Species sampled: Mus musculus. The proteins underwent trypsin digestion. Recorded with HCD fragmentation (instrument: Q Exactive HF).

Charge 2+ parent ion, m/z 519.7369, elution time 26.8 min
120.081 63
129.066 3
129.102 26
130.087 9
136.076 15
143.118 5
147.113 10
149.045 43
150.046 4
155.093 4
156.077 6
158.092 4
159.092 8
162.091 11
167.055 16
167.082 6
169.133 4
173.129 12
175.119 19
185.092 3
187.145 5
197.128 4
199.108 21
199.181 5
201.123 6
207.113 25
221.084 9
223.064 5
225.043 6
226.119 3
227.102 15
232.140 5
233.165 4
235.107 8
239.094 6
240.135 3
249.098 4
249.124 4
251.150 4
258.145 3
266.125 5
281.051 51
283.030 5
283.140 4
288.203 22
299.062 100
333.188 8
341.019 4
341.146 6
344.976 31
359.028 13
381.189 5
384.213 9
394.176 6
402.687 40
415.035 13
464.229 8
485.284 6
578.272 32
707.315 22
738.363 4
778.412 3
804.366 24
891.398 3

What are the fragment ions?
175.119 y1, 232.140 y2, 333.188 y3, 464.229 y4, 578.272 y5, 707.315 y6, 804.366 y7, 402.687 y7²⁺, 891.398 y8, 235.107 b2, 158.092 y1-NH3, 394.176 y7-NH3²⁺, 207.113 a2, 341.146 internal PEN, 120.081 imm(F)

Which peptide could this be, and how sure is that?
FSPENMTGR
Confidence: firm

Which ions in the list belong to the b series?
b2.

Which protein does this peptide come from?
Cytochrome P450 4B1 (Cyp4b1, Q64462), residues 430 to 438.

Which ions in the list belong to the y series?
y1, y2, y3, y4, y5, y6, y7 and y8.